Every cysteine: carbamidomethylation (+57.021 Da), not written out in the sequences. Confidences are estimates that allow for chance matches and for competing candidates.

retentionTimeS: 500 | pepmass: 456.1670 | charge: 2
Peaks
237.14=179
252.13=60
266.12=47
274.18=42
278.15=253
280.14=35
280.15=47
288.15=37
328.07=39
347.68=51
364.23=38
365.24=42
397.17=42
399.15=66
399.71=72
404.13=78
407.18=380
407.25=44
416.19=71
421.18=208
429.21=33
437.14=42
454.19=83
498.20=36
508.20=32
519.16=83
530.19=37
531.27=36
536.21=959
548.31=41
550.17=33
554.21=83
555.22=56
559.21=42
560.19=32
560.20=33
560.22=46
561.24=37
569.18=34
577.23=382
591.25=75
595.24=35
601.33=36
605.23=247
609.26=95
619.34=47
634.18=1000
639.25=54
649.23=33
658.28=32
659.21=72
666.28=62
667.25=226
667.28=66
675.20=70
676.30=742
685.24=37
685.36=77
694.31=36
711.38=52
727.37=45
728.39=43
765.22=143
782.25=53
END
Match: HVS(ph)DDMK
Confidence: confident
PTMs: phosphorylation on S3 | Chemical formula: C33H55N10O16PS | Monoisotopic mass: 910.3256 Da | Precursor error: -6.7 ppm | Cleavages seen: 5 of 6 | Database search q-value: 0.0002 | Observed mass: 910.319 Da | Residues the ladder does not order: H1-V2
Labelled peaks:
278.15 y(2)+
508.20 y(4)+
675.20 y(5)+
237.14 b(2)+
404.13 b(3)+
519.16 b(4)+
634.18 b(5)+
765.22 b(6)+
577.23 y(5)-H3PO4+
676.30 y(6)-H3PO4+
421.18 b(4)-H3PO4+
536.21 b(5)-H3PO4+
667.25 b(6)-H3PO4+
407.18 precursor-H3PO4++

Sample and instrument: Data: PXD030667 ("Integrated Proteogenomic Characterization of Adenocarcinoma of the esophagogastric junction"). Species of origin: Homo sapiens. enzyme=trypsin. The instrument was autoflex.